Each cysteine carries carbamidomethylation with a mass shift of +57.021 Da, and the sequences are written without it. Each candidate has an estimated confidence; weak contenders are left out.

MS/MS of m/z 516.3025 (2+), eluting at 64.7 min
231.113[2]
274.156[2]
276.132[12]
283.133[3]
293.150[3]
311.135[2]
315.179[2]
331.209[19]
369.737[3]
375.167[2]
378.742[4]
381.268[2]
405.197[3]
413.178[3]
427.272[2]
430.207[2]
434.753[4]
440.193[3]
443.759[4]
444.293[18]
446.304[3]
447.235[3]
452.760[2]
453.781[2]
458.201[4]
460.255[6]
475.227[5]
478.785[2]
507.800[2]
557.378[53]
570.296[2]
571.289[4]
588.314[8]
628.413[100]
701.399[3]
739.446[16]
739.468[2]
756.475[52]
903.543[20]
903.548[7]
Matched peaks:
* 276.132 = b3
* 331.209 = y3
* 378.742 = y7^2
* 427.272 = y4-17
* 443.759 = y8-17^2
* 444.293 = y4
* 447.235 = a5
* 458.201 = b5-17
* 460.255 = internal FQAL
* 475.227 = b5
* 557.378 = y5
* 571.289 = b6-17
* 588.314 = b6
* 628.413 = y6
* 701.399 = b7
* 739.446 = y7-17
* 756.475 = y7
* 903.543 = y8
Suggested sequence: GAFQALIGVR
Estimated confidence: 0.99
Modifications: none
Formula: C47H78N14O12
Theoretical neutral mass: 1030.5924 Da
Matched intensity: 85%
Measured neutral mass: 1030.590 Da
Order not shown by the fragments: G1-A2, G8-R10

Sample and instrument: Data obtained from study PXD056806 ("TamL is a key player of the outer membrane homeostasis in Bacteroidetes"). The sample was obtained from Flavobacterium johnsoniae. Sample conditions: medium: CYE medium. Cleaved with trypsin. Acquisition instrument: timsTOF Pro.